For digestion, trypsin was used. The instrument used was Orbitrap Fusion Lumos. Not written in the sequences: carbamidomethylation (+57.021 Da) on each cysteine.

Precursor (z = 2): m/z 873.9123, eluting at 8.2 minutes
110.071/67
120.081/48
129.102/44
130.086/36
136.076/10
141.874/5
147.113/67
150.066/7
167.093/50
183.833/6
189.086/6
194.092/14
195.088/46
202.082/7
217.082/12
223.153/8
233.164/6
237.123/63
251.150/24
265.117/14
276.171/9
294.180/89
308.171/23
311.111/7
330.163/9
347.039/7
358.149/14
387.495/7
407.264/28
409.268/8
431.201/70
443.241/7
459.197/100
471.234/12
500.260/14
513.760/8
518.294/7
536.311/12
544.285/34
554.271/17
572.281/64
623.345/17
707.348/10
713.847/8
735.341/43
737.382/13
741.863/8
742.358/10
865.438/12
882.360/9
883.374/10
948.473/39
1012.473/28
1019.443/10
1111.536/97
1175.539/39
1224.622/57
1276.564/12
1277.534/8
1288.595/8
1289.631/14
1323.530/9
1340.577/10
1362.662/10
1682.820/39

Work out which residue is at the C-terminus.
Lysine, symbol K.

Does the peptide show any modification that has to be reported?
Yes: oxidation on M7.

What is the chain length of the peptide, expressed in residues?
Residue count: 14.

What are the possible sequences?
1. TYGHLYM(+15.99)QNSELFK - 99%

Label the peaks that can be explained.
459.197,b4
1111.536,y9-CH4SO
294.180,y2
431.201,a4
110.071,imm(H)
147.113,y1
572.281,b5
237.123,a2
1224.622,y10-CH4SO
167.093,int(GH-CO)
120.081,imm(F)
195.088,int(GH)
129.102,y1-H2O
735.341,b6
948.473,y8-CH4SO
1175.539,y9
130.086,y1-NH3
544.285,a5
1012.473,y8
407.264,y3
251.150,int(HL)
308.171,int(GHL)
554.271,b5-H2O
623.345,y5
265.117,b2
358.149,int(YGH)
737.382,y6
536.311,y4
471.234,int(YGHL)
1276.564,b11-CH4SO
865.438,y7
217.082,int(SE)
136.076,imm(Y)
707.348,a6
276.171,y2-H2O
1323.530,b11-NH3
330.163,int(SEL)
223.153,int(HL-CO)
518.294,y4-H2O
202.082,int(NS)
189.086,int(SE-CO)